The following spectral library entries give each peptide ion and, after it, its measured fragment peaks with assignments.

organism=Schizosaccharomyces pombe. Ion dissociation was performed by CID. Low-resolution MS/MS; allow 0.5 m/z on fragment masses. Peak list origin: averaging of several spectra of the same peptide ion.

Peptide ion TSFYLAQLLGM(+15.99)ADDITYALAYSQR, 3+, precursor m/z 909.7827
303.1 7
357.7 8
361.2 12
389.3 13
391.2 7
506.1 3
535.3 8 = y4-H2O
536.3 5
553.3 61 = y4
606.3 9 = y5-H2O
612.2 4
624.4 47 = y5
640.4 3
647.5 4
714.6 3 = b13++
719.7 8
720.6 18
734.9 9 = y13-H2O++
737.4 22 = y6
759.8 3
797.4 4
806.0 4
808.5 20 = y7
811.5 5 = b7
817.5 10 = y14++
821.8 3
828.5 5 = b15++
833.8 14
837.2 28
843.4 3
845.9 30 = y15++
846.7 10
863.0 5
865.5 5
869.7 13
874.6 93
875.3 9
877.0 6
879.6 10
882.5 9
923.5 3
924.4 7 = b8
931.1 3
936.4 8
939.7 5
945.4 4
950.1 3
951.3 13
953.5 8 = y8-H2O
956.4 8
959.1 7 = y17++
960.8 21 = b17++
971.6 13 = y8
978.1 4
986.9 21 = b18-H2O++
995.9 55 = b18++
1002.7 6
1012.4 5
1013.9 3
1019.6 14 = b9-H2O
1021.3 3
1023.0 11 = y18++
1027.2 5
1031.3 10
1037.5 33 = b9
1038.5 15 = b9 13C
1043.7 11 = b19-H2O++
1049.6 7
1052.4 53 = b19++
1053.2 14
1055.7 4
1057.0 8
1062.3 4
1072.6 13 = y9
1074.2 5
1078.9 17
1088.1 100 = b20++
1089.0 28
1093.4 9
1098.5 7
1101.8 3
1113.3 7
1115.1 5 = y20++
1118.7 10
1156.7 16
1160.8 17 = b21-H2O++
1169.6 49 = b21++
1172.2 10
1195.4 3
1202.9 7
1204.3 4
1212.8 31 = b22++
1213.7 18
1241.3 9
1255.4 7
1300.8 3 = y11
1308.1 3
1311.1 7
1487.0 3
1655.6 5
Estimated confidence: very high